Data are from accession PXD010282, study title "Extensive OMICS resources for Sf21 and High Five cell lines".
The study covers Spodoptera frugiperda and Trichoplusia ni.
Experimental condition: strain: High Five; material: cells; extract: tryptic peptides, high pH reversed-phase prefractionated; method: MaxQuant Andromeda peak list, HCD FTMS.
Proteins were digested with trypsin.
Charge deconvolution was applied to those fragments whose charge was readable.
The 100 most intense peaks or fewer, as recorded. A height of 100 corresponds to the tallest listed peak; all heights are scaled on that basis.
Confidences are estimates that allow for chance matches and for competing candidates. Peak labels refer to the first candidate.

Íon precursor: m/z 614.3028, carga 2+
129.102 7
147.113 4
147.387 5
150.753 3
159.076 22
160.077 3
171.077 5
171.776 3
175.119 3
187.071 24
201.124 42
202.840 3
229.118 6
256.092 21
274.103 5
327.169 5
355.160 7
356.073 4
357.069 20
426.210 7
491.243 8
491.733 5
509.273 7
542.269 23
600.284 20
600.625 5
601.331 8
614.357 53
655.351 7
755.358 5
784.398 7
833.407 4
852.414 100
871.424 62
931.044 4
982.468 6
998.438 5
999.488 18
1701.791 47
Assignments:
175.119	y1 +R
542.269	y4 +ETH
655.351	y5 +I
784.398	y6 +E
871.424	y7 +S
999.488	y8 +Q
229.118	b2 +DL
982.468	y8-NH3
491.243	y8-H2O 2+
491.733	y8-NH3 2+
201.124	a2
Sequence: DLQSEIETHR 99%
Modifications: none; Elemental formula: C50H82N16O20; Cleavages seen: 6 of 9; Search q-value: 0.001; Precursor neutral mass: 1226.591 Da; Residues whose order the peaks leave open: D1-L2, E7-H9